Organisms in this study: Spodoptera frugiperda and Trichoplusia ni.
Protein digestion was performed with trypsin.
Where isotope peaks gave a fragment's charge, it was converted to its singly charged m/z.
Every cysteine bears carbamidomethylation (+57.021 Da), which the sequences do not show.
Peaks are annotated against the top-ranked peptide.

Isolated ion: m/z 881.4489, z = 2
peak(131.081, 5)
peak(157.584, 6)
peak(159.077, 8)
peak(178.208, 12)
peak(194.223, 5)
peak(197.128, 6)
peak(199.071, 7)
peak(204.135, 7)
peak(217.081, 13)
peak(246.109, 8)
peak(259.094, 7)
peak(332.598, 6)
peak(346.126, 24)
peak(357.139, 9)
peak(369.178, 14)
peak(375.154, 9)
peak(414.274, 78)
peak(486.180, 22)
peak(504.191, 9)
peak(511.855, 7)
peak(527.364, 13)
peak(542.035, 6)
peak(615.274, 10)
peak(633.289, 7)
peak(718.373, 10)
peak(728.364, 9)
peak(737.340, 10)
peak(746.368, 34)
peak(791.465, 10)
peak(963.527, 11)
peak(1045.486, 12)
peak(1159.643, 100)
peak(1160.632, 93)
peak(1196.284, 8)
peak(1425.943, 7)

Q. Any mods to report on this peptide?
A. The answer is no.

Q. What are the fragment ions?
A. 131.081 is a2, 159.077 is b2, 197.128 is internal VP, 199.071 is internal SE-H2O, 204.135 is y2, 217.081 is internal SE, 246.109 is b3, 259.094 is internal EE, 346.126 is internal SEE, 357.139 is b4-H2O, 369.178 is internal PVGD, 375.154 is b4, 414.274 is y4, 486.180 is b5-H2O, 504.191 is b5, 527.364 is y5, 633.289 is internal PVGDYT, 791.465 is y7, 963.527 is y9, 1159.643 is y11

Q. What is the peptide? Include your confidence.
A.
1. SASEEVPVGDYTLPLGK, probability 99%

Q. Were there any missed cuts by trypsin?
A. Zero.